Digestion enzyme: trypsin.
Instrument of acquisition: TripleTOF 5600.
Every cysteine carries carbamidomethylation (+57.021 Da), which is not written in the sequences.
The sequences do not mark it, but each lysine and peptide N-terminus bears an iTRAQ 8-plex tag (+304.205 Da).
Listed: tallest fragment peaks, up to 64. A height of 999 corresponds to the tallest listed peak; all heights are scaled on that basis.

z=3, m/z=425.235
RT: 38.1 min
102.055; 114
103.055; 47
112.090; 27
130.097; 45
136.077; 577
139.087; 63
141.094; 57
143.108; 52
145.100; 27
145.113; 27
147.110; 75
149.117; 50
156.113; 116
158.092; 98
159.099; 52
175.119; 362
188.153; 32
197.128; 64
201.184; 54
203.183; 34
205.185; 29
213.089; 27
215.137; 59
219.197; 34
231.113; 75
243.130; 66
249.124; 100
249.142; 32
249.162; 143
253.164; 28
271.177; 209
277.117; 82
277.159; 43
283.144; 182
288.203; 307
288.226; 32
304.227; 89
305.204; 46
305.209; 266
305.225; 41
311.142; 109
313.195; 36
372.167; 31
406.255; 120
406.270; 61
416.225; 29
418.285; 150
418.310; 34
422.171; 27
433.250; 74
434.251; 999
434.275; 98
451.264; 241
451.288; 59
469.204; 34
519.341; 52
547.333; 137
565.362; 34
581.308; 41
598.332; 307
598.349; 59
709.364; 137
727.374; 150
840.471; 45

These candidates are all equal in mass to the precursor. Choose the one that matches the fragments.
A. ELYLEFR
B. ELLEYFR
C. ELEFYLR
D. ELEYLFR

C
Matched b and y ions by option: 5 for A, 6 for B, 8 for C and 6 for D.

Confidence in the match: 99%
What each peak is:
* 434.251 = b1
* 136.077 = immonium Y
* 175.119 = y1
* 288.203 = y2
* 598.332 = y4
* 305.209 = tag ion
* 451.264 = y3
* 271.177 = y2-NH3
* 727.374 = y5
* 547.333 = b2
* 709.364 = y5-H2O
* 406.255 = a1
* 102.055 = immonium E
* 249.124 = int EF-CO
* 158.092 = y1-NH3
* 277.117 = int EF
* 433.250 = y3-H2O
* 243.130 = y5(3+)
* 519.341 = a2
* 840.471 = y6
* 581.308 = y4-NH3